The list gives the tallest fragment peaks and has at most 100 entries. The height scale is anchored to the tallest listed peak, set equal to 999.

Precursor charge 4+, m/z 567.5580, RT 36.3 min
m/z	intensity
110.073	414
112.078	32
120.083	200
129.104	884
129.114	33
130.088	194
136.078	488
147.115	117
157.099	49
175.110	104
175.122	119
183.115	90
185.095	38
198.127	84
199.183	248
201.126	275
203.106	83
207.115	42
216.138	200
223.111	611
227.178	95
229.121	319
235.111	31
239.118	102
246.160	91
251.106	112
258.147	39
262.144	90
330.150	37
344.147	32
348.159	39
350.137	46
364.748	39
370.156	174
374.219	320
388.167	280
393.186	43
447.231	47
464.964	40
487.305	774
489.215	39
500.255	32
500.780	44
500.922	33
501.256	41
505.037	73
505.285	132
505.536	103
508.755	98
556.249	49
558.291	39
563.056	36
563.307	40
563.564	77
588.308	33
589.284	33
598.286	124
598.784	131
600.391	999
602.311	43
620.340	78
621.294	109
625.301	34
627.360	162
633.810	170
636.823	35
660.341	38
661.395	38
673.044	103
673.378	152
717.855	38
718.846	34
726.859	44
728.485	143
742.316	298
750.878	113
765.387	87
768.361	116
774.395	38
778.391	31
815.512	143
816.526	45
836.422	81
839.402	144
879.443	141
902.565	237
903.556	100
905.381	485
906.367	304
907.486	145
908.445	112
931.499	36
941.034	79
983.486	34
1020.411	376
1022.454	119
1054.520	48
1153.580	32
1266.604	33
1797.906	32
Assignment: SYHTYGRTSAAAVSSKLLQAR 0.99
Modifications: none | Molecular formula: C98H159N31O31 | Precursor neutral mass: 2266.203 Da
Fragment assignments: H immonium (110.073), R immonium (129.114), Y immonium (136.078), y1+ (175.122), a2+ (223.111), y2+ (246.160), b2+ (251.106), internal AVS (258.147), y6++ (364.748), b3-H2O+ (370.156), y3+ (374.219), b3+ (388.167), y4+ (487.305), b4+ (489.215), y19++++ (505.037), y19++++ M+1 (505.285), y19++++ M+2 (505.536), prec-H2O++++ (563.056), prec-NH3++++ (563.307), b11-H2O++ (589.284), b11++ (598.286), b11++ M+1 (598.784), y5+ (600.391), y18+++ (627.360), b12++ (633.810), y19+++ (673.044), y19+++ M+1 (673.378), b14-H2O++ (717.855), b14++ (726.859), y6+ (728.485), b12+ (1266.604)

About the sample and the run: Species of origin: Homo sapiens. enzyme=trypsin. The fragments were produced by HCD.